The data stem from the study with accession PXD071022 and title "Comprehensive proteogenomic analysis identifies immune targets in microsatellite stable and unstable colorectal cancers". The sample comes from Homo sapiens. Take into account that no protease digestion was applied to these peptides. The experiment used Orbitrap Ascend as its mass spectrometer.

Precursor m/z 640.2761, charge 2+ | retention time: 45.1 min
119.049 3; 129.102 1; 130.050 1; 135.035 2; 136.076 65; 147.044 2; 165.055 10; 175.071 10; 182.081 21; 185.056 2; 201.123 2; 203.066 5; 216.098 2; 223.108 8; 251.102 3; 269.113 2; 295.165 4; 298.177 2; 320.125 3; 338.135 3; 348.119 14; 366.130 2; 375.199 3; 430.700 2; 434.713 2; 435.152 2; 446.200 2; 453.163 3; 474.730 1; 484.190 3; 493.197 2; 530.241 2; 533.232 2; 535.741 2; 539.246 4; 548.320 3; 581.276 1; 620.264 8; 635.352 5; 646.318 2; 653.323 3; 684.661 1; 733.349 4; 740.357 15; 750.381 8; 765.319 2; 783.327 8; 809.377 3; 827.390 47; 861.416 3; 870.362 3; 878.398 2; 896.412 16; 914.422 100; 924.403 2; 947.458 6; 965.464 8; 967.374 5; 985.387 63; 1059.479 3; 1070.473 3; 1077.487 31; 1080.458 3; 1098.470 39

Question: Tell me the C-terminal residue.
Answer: Y, that is, tyrosine.

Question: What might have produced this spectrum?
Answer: {"DSYSSSRSDLY": "secure"}

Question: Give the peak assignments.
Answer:
136.076: Imm-Y
175.071: a2
182.081: y1
185.056: b2-18
203.066: b2
223.108: internal SY-28
251.102: internal SY
295.165: y2
338.135: a3
348.119: b3-18
366.130: b3
435.152: b4-18
446.200: internal SRSD
453.163: b4
484.190: b9-18^2
493.197: b9^2
530.241: y9-18^2
539.246: y9^2
653.323: y5
740.357: y6
765.319: b7-18
783.327: b7
809.377: y7-18
827.390: y7
870.362: b8
896.412: y8-18
914.422: y8
967.374: b9-18
985.387: b9
1059.479: y9-18
1070.473: a10
1077.487: y9
1080.458: b10-18
1098.470: b10

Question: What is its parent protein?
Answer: RNA-binding motif protein, X chromosome (RBMX, P38159), residues 325 to 335 (shared; other genes: 1).